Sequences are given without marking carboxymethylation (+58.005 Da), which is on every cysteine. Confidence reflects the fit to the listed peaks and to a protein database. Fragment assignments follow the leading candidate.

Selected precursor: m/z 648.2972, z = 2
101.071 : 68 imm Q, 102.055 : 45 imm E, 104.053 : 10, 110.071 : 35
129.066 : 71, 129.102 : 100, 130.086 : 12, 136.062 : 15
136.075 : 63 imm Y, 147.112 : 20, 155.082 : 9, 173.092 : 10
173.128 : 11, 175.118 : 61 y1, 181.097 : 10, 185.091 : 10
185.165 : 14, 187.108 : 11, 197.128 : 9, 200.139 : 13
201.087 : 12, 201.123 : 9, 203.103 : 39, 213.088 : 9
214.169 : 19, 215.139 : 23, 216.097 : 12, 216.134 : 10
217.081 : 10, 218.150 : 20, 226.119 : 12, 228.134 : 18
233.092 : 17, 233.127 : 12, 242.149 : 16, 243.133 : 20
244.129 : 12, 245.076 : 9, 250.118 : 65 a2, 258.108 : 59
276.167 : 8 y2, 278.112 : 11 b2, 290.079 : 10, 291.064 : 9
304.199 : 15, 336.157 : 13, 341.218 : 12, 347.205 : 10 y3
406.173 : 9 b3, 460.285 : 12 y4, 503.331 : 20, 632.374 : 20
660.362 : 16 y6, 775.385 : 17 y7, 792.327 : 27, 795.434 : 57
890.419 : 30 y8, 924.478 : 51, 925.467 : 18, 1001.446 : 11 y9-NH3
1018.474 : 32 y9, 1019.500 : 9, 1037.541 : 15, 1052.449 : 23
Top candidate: NYQDDAELATR
Probability: 99%
Competing matches: none
Molecular formula: C53H82N16O22 | Monoisotopic mass: 1294.5790 Da | Precursor mass error: +0.7 ppm | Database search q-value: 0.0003 | Measured neutral mass: 1294.580 Da | Peptide ends: one end was not made by the enzyme | Residues whose order the peaks leave open: N1-Y2, A6-E7

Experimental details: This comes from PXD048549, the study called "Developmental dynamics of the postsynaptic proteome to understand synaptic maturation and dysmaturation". Organisms in this study: Callithrix jacchus and Mus musculus. The sample: health: normal; time: adult; extract: postsynaptic density fraction. The sample was digested using trypsin. Spectra from Q Exactive HF-X, fragmentation method HCD.